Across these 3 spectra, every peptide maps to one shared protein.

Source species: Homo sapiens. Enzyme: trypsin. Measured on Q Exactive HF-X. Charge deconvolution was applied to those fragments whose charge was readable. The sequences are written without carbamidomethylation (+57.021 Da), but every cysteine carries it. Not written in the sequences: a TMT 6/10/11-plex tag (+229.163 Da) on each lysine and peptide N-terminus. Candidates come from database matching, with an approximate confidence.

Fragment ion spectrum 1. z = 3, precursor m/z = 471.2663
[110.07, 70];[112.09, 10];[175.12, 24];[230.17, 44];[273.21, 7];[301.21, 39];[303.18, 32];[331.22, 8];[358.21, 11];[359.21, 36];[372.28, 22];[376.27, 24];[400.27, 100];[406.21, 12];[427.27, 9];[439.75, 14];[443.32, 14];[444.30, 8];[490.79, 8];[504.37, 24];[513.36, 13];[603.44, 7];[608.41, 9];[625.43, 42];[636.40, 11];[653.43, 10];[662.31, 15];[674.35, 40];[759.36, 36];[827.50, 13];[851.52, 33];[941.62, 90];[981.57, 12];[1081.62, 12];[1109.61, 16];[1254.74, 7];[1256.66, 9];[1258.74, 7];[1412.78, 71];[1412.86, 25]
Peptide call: RGPLPTEEQR
Conf.: firm, 99%
Fragment matches:
imm(R-NH3) 112.09
y1 175.12
intact tag 230.17
y2 303.18
b7++ 490.79
a4 625.43
b4-NH3 636.40
b4 653.43
y5 662.31
y6 759.36
b6 851.52
a8 1081.62
b8 1109.61

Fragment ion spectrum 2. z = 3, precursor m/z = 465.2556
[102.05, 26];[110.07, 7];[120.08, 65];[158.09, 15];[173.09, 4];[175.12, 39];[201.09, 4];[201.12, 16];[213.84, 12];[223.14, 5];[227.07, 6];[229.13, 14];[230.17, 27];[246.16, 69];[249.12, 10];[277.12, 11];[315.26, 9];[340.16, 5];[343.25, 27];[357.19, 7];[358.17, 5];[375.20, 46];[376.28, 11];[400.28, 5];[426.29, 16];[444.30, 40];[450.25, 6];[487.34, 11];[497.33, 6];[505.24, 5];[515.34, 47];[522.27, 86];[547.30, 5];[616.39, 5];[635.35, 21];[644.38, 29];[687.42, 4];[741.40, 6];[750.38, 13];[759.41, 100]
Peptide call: LTAEDLFEAR
Conf.: firm, 99%
Fragment matches:
imm(E) 102.05
imm(F) 120.08
y1-NH3 158.09
internal TA 173.09
y1 175.12
internal AE 201.09
y2-NH3 229.13
intact tag 230.17
y2 246.16
internal FE-CO 249.12
internal FE 277.12
a1 315.26
b1 343.25
y3-H2O 357.19
y3-NH3 358.17
y3 375.20
b2-H2O 426.29
b2 444.30
a3 487.34
b3-H2O 497.33
y4-NH3 505.24
b3 515.34
y4 522.27
a4 616.39
y5 635.35
b4 644.38
b5-H2O 741.40
y6 750.38
b5 759.41

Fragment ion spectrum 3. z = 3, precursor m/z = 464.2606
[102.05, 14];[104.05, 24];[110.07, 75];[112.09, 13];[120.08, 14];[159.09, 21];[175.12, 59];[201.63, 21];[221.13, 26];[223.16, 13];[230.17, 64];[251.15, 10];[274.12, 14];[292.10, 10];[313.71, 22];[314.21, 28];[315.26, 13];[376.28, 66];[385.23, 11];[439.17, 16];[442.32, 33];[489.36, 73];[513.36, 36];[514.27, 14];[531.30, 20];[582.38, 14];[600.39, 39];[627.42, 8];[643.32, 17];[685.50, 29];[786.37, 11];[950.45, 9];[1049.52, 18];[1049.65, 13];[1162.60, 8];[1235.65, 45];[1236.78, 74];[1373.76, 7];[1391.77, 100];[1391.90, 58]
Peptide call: LVASMEEARR
Conf.: firm, 99%
Fragment matches:
imm(E) 102.05
imm(M) 104.05
imm(R-NH3) 112.09
y1 175.12
y3++ 201.63
intact tag 230.17
a1 315.26
y3-NH3 385.23
b2 442.32
b3 513.36
y4-NH3 514.27
y4 531.30
b4-H2O 582.38
b4 600.39
y5-NH3 643.32

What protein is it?
Plectin (PLEC, Q15149).